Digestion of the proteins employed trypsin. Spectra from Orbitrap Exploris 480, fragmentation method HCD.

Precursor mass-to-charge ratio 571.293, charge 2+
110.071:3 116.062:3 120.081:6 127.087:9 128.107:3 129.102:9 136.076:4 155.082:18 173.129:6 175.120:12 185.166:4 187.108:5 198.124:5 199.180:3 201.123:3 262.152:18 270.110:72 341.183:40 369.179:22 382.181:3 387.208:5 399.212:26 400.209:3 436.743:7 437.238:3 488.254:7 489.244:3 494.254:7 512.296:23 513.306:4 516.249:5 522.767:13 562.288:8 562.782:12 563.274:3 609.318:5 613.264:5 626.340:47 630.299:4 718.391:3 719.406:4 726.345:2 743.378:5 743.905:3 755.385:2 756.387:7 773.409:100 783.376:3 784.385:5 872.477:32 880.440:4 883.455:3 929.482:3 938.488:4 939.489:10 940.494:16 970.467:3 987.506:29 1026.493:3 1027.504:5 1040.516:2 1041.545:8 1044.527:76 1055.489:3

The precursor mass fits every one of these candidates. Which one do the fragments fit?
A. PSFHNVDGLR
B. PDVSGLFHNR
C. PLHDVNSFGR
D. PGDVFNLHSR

Answer: D
b and y ions matched in the spectrum: 3 for A, 4 for B, 4 for C and 19 for D.

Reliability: 99%
Interpreted peaks: {"y6": 773.409, "y9": 1044.527, "b3": 270.110, "y5": 626.340, "a4": 341.183, "y7": 872.477, "y8": 987.506, "y3": 399.212, "y4": 512.296, "b4": 369.179, "b2": 155.082, "y2": 262.152, "y9++": 522.767, "precursor-NH3++": 562.782, "y1": 175.120, "a2": 127.087, "precursor-H2O++": 562.288, "a5": 488.254, "y8++": 494.254, "y7++": 436.743, "y6-NH3": 756.387, "F immonium": 120.081, "y9-NH3": 1027.504, "b6-NH3": 613.264, "b5": 516.249, "y5-NH3": 609.318, "y6++": 387.208, "b7": 743.378, "b8": 880.440, "H immonium": 110.071, "y3-NH3": 382.181, "b7-NH3": 726.345}